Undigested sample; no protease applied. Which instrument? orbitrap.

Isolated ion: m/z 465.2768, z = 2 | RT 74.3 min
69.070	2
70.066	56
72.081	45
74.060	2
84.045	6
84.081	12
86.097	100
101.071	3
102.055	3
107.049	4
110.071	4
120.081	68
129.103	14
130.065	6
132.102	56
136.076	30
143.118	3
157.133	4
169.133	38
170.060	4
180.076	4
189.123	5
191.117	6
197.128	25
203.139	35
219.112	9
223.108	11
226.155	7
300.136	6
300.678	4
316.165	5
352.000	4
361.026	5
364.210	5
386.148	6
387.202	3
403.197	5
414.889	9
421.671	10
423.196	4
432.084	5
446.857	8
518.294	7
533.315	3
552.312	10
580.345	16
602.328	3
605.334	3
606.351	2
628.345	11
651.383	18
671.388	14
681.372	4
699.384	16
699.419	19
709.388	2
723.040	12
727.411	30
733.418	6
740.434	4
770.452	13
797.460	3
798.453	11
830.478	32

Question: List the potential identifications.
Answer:
  VPKSPAFAL - 99%

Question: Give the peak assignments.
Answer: 70.066 immonium P, 72.081 immonium V, 84.081 immonium K-NH3, 86.097 immonium L/I, 120.081 immonium F, 132.102 y1, 169.133 a2, 191.117 internal-AF-CO, 197.128 b2, 203.139 y2, 219.112 internal-AF, 226.155 internal-PK, 316.165 internal-PAF, 364.210 b7++, 387.202 internal-PAFA, 403.197 internal-SPAF, 518.294 y5, 580.345 b6, 605.334 y6, 628.345 internal-PKSPAF, 699.419 a7, 727.411 b7, 733.418 y7, 770.452 a8, 798.453 b8, 830.478 y8

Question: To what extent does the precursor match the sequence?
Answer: m/z (calc) = 465.2764; error = +0.9 ppm.

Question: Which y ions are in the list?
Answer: y1, y2, y5, y6, y7 and y8.